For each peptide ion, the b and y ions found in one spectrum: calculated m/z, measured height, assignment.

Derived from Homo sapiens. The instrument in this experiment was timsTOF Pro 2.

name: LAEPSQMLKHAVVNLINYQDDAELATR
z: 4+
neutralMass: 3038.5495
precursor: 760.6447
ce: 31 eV
mz: [347.204, 460.288, 589.330, 591.275, 603.819, 759.909, 816.451, 872.993, 890.421, 930.014, 1018.480, 1075.575, 1181.543, 1290.642, 1518.810]
i: [29, 26, 25, 55, 56, 16, 54, 40, 27, 100, 42, 34, 12, 53, 31]
ann: ["y3", "y4", "y5", "y10++", "b11++", "b14++", "b15++", "b16++", "y8", "b17++", "y9", "b19++", "y10", "b23++", "b14"]

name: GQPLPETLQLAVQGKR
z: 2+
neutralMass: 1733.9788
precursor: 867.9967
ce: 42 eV
mz: [283.140, 360.235, 396.224, 488.294, 587.362, 658.399, 771.484, 899.542, 1113.674, 1242.716, 1339.769, 1452.853]
i: [78, 42, 29, 52, 46, 28, 41, 40, 66, 13, 100, 42]
ann: ["b3", "y3", "b4", "y4", "y5", "y6", "y7", "y8", "y10", "y11", "y12", "y13"]

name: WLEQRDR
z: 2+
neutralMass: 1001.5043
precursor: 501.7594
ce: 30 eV
mz: [290.146, 429.213, 557.272, 574.306, 703.348, 713.373, 816.432, 828.400]
i: [47, 8, 53, 43, 42, 54, 47, 100]
ann: ["y2", "b3", "b4", "y4", "y5", "b5", "y6", "b6"]

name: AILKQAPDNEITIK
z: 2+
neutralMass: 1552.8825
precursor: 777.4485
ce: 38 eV
mz: [426.307, 554.366, 625.403, 929.494, 1000.531, 1128.589]
i: [58, 30, 100, 23, 47, 95]
ann: ["b4", "b5", "b6", "y8", "y9", "y10"]